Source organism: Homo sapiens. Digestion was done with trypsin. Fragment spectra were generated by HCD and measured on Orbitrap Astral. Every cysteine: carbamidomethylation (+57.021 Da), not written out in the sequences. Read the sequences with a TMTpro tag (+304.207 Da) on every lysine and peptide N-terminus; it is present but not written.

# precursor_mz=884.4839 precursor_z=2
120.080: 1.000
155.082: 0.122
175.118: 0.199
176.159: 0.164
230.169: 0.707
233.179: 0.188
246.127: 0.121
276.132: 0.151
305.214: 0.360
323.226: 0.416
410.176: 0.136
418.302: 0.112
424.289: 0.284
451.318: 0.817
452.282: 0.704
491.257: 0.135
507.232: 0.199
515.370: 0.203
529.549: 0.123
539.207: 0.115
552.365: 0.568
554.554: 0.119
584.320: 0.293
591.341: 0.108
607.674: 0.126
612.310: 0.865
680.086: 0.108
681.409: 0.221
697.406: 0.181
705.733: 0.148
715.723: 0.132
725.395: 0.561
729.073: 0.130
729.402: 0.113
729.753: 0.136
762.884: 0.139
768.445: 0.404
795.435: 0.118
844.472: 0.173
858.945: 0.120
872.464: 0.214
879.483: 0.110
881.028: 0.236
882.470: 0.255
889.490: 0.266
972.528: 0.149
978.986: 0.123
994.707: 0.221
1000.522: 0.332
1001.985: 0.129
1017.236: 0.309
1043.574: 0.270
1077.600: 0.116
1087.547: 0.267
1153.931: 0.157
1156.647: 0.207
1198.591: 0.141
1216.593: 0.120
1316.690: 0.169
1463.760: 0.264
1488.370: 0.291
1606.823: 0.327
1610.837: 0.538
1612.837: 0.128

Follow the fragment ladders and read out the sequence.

The precursor is at m/z 884.4839, its charge is 2+, and its neutral mass is 1766.953 Da.

The y series goes from the C-terminus, and its starting value is water plus a proton (19.018):
y1 451.318: +432.300 = K(+304.21)
y2 552.365: +101.047 = T
y3 681.409: +129.044 = E
y4 768.445: +87.036 = S
y6 1043.574: +275.129 = a gap consistent with F + Q
y7 1156.647: +113.073 = L/I
y8 1316.690: +160.043 = C(+57.02)
What is left from the last y ion to MH+: 451.27 = F with the terminal +304.21

Beginning at a proton (1.007), read the b ions from the N-terminus:
b1 452.282: +451.275 = F with the terminal +304.21
b2 612.310: +160.028 = C(+57.02)
b3 725.395: +113.085 = L/I
b4 872.464: +147.069 = F
b5 1000.522: +128.058 = Q
b6 1087.547: +87.025 = S
b7 1216.593: +129.046 = E
Last b ion to MH+ minus water: 533.36 = a gap consistent with K(+304.21) + T

The spectrum is assigned to FCLFQSETK, calculated mass 1766.952 Da. The steps do not tell L from I, so the letters chosen there are not shown by the ladders.

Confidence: 99%
Annotated peaks: imm(F) at 120.08, int FQ at 276.13, tag ion at 305.21, a1 at 424.29, y1 at 451.32, b1 at 452.28, y2 at 552.37, a2 at 584.32, b2 at 612.31, y3 at 681.41, a3 at 697.41, b3 at 725.40, y4 at 768.45, a4 at 844.47, b4 at 872.46, y5-NH3 at 879.48, a5 at 972.53, b5 at 1000.52, y6 at 1043.57, b6 at 1087.55, y7 at 1156.65, b7-H2O at 1198.59, b7 at 1216.59, y8 at 1316.69